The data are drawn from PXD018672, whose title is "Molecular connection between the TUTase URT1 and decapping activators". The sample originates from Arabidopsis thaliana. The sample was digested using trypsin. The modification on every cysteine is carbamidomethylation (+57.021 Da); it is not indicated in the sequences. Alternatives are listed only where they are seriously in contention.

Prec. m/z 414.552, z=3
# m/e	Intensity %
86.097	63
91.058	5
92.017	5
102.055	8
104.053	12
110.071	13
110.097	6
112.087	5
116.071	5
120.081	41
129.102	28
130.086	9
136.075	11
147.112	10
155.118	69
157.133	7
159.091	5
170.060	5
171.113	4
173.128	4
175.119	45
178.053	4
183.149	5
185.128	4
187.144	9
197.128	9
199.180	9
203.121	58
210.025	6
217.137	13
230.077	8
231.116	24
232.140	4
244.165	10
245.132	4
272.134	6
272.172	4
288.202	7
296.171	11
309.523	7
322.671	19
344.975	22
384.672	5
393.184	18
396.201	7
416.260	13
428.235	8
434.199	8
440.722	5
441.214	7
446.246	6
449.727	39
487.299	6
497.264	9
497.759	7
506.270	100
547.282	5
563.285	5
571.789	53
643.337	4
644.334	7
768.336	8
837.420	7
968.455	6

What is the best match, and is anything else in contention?
VMILSHDRDR
Estimated confidence: very high

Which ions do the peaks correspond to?
ion	m/z
Imm-L/I	86.097
Imm-M	104.053
Imm-H	110.071
Imm-R-NH3	112.087
y(1)+	175.119
a(2)+	203.121
int MI-CO	217.137
b(2)+	231.116
int MI	245.132
y(2)-H2O+	272.134
y(6)-NH3++	384.672
y(6)++	393.184
y(3)-H2O+	428.235
y(7)-H2O++	440.722
y(7)-NH3++	441.214
y(3)+	446.246
y(7)++	449.727
y(8)-H2O++	497.264
y(8)-NH3++	497.759
y(8)++	506.270
y(9)++	571.789
y(6)-NH3+	768.336

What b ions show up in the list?
b2.

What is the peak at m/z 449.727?
The peak at m/z 449.727 is y(7)++: the last 7 residues (LSHDRDR), charge 2+.

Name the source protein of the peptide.
Small ribosomal subunit protein bS1c (RPS1, Q93VC7), residues 315 to 324; the same sequence is also encoded elsewhere (other genes: 2).